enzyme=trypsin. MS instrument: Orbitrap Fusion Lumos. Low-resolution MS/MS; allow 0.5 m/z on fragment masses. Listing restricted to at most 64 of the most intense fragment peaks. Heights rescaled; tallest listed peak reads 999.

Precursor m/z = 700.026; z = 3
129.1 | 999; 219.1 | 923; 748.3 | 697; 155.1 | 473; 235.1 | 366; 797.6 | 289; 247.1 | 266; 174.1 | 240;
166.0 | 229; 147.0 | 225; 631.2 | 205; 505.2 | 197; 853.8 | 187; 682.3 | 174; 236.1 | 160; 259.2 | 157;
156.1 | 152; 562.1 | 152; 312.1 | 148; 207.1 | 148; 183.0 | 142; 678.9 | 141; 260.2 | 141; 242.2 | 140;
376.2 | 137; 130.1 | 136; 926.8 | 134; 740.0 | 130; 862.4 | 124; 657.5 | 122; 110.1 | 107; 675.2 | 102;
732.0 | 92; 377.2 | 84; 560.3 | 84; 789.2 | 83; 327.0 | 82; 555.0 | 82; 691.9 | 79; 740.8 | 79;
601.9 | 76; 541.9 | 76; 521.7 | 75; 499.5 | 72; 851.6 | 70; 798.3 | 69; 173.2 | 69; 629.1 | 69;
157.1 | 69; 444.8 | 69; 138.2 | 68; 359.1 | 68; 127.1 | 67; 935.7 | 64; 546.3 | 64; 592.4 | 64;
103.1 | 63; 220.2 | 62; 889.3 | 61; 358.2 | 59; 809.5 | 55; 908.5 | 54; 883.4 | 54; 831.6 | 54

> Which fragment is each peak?
* 147.0 = y1 +K
* 260.2 = y2 +L
* 631.2 = y10++
* 748.3 = y12++ +PH
* 797.6 = y13++ +V
* 862.4 = y14++ +E
* 926.8 = y15++ +E
* 247.1 = b2 +M[+15.9949]V
* 376.2 = b3 +E
* 505.2 = b4 +E
* 129.1 = y1-H2O
* 242.2 = y2-H2O
* 358.2 = b3-H2O
* 219.1 = a2
* 110.1 = Imm-H

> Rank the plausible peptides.
M[+15.9949]VEEVPHPLDRDYQLLK, firm